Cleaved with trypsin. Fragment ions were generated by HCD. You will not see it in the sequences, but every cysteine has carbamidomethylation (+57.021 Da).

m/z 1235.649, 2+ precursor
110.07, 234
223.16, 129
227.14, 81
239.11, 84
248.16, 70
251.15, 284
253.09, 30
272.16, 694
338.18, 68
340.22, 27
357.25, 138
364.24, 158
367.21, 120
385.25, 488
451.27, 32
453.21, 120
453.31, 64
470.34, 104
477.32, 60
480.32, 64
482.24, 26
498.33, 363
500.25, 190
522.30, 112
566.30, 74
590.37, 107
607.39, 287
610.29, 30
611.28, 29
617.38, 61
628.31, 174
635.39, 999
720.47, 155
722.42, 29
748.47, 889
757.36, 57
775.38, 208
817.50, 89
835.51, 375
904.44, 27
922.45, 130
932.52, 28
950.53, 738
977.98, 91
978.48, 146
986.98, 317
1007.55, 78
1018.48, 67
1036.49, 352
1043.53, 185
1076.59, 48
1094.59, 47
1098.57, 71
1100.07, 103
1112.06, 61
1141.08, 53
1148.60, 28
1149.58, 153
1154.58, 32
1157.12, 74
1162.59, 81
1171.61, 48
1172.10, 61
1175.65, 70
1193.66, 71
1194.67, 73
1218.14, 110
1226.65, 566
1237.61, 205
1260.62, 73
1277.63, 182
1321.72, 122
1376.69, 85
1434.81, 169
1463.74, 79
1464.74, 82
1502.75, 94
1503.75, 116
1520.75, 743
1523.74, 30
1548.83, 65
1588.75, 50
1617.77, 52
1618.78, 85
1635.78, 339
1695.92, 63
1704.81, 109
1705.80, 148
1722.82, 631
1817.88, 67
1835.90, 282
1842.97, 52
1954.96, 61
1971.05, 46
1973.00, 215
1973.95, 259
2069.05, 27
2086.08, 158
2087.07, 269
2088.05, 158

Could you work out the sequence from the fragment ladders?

Precursor: m/z 1235.649; charge: 2+; neutral mass: 2469.283 Da.

For the y series, read from the C-terminus and start from water plus a proton (19.018):
y2 248.16: +229.14 = a gap (could be K + T, in either order)
y4 500.25: +252.09 = a gap (could be D + H, in either order)
y5 628.31: +128.06 = Q
y6 775.38: +147.07 = F
y7 922.45: +147.07 = F
y8 1036.49: +114.04 = N
y9 1149.58: +113.09 = L/I
y10 1277.63: +128.05 = Q
y11 1376.69: +99.06 = V
y13 1520.75: +144.06 = a gap (could be G + S, in either order)
y14 1635.78: +115.03 = a mass that would fit D
y15 1722.82: +87.04 = S
y16 1835.90: +113.08 = L/I
Gap from the last y ion to MH+: 634.39 = a gap, left open

b series (read from the N-terminus; start 1.007, a proton):
b ion 272.16: +271.15 = a gap, left open
b ion 385.25: +113.09 = L/I
b ion 498.33: +113.08 = L/I
b ion 635.39: +137.06 = H
b ion 748.47: +113.08 = L/I
b ion 835.51: +87.04 = S
b ion 950.53: +115.02 = a mass that would fit D
b ion 1007.55: +57.02 = G
b ion 1094.59: +87.04 = S
b ion 1193.66: +99.07 = V
b ion 1321.72: +128.06 = Q
b ion 1434.81: +113.09 = L/I
b ion 1695.92: +261.11 = a gap (could be F + N, in either order)
b ion 1842.97: +147.05 = F

From these steps alone: <271.15>LLHLS<115.02>GSVQLNFFQ<252.09><229.14>. L stands for leucine or isoleucine, which have the same mass.

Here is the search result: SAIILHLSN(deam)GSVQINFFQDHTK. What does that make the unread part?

271.15: SAI, 271.153 by calculation
115.02: N(deam), 115.027 by calculation
252.09: DH, 252.086 by calculation
229.14: TK, 229.143 by calculation
The peptide's calculated mass is 2469.265 Da.

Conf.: near certain
Marked peaks:
* 110.07 = immonium H
* 223.16 = int LH-CO
* 239.11 = int HT
* 248.16 = y(2)
* 251.15 = int LH
* 253.09 = int DH
* 272.16 = b(3)
* 338.18 = int HLS
* 357.25 = a(4)
* 364.24 = int ILH
* 367.21 = y(3)-H2O
* 385.25 = b(4)
* 451.27 = int LHLS
* 453.21 = int HLSN(deam)
* 470.34 = a(5)
* 477.32 = int IILH
* 480.32 = b(5)-H2O
* 482.24 = y(4)-H2O
* 498.33 = b(5)
* 500.25 = y(4)
* 607.39 = a(6)
* 610.29 = y(5)-H2O
* 611.28 = y(5)-NH3
* 617.38 = b(6)-H2O
* 628.31 = y(5)
* 635.39 = b(6)
* 720.47 = a(7)
* 748.47 = b(7)
* 757.36 = y(6)-H2O
* 775.38 = y(6)
* 817.50 = b(8)-H2O
* 835.51 = b(8)
* 904.44 = y(7)-H2O
* 922.45 = y(7)
* 932.52 = b(9)-H2O
* 950.53 = b(9)
* 977.98 = y(17)-H2O(2+)
* 978.48 = y(17)-NH3(2+)
* 986.98 = y(17)(2+)
* 1007.55 = b(10)
* 1018.48 = y(8)-H2O
* 1036.49 = y(8)
* 1043.53 = b(19)(2+)
* 1076.59 = b(11)-H2O
* 1094.59 = b(11)
* 1100.07 = y(19)(2+)
* 1112.06 = b(20)(2+)
* 1149.58 = y(9)
* 1162.59 = b(21)(2+)
* 1175.65 = b(12)-H2O
* 1193.66 = b(12)
* 1226.65 = parent-H2O(2+)
* 1277.63 = y(10)
* 1321.72 = b(13)
* 1376.69 = y(11)
* 1434.81 = b(14)
* 1463.74 = y(12)
* 1464.74 = y(12) 13C
* 1502.75 = y(13)-H2O
* 1503.75 = y(13)-NH3
* 1520.75 = y(13)
* 1548.83 = b(15)
* 1617.77 = y(14)-H2O
* 1618.78 = y(14)-H2O 13C
* 1635.78 = y(14)
* 1695.92 = b(16)
* 1704.81 = y(15)-H2O
* 1705.80 = y(15)-NH3
* 1722.82 = y(15)
* 1817.88 = y(16)-H2O
* 1835.90 = y(16)
* 1842.97 = b(17)
* 1954.96 = y(17)-H2O
* 1971.05 = b(18)
* 2069.05 = b(19)-NH3
* 2086.08 = b(19)
* 2087.07 = b(19) 13C